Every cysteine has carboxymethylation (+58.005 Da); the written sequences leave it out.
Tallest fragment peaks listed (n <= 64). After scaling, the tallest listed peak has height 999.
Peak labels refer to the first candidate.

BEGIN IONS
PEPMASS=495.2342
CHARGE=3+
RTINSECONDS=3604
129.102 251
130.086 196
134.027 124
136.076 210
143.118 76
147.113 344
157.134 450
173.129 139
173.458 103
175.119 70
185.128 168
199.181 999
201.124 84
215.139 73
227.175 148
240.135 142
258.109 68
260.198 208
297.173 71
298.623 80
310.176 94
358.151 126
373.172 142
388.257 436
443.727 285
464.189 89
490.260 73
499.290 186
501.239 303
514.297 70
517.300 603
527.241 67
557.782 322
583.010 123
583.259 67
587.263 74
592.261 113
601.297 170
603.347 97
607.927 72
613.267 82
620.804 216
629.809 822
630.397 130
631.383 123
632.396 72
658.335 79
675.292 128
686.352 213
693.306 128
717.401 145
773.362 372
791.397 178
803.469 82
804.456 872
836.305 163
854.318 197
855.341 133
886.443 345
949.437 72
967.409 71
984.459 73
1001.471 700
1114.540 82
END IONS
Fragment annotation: y1 (147.113) | y2 (260.198) | y4 (388.257) | y5 (517.300) | y7 (791.397) | b3 (358.151) | b5 (592.261) | b6 (693.306) | b7 (854.318) | b8 (967.409) | y1-H2O (129.102) | y1-NH3 (130.086) | y5-H2O (499.290) | b6-H2O (675.292) | b7-H2O (836.305) | int. EGA (258.109) | Imm-Y (136.076)
Peptide call: GYHYATCLEGALK - secure
Mods: only the fixed ones | Error: -0.4 ppm | Bonds covered: 8 of 12 | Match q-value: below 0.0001 | Precursor neutral mass: 1482.681 Da | Order not fixed by the main ion series: G1-H3, Y4-A5, G10-A11

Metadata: The specimen is from Sus scrofa. Experimental condition: material: vocal fold; treatment: decellularized. The digest was prepared with trypsin. The instrument used was Orbitrap Fusion.